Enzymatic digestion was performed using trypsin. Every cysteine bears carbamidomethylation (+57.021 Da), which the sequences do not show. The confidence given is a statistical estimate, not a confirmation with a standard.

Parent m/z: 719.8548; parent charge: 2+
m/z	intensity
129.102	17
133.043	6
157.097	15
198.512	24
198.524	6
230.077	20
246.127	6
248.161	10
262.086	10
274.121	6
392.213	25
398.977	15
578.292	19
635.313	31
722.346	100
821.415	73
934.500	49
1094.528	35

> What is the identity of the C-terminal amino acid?
K, that is, lysine.

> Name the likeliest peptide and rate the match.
{"VGSTCLVSGWGSTK": "99%"}

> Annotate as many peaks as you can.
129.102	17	a2
133.043	6	imm(C(cam))
157.097	15	b2
198.512	24	none
198.524	6	none
230.077	20	none
246.127	6	internal CL-28
248.161	10	y2
262.086	10	internal TC
274.121	6	internal CL
392.213	25	y4
398.977	15	none
578.292	19	y5
635.313	31	y6
722.346	100	y7
821.415	73	y8
934.500	49	y9
1094.528	35	y10

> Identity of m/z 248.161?
Assignment for m/z 248.161: y2, i.e. the last 2 residues (TK), charge 1+.

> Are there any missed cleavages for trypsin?
No missed cleavages.

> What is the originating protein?
tissue kallikrein (rCG_54031, A6JAK9), residues 43 to 56; number of other genes with the same peptide: 1.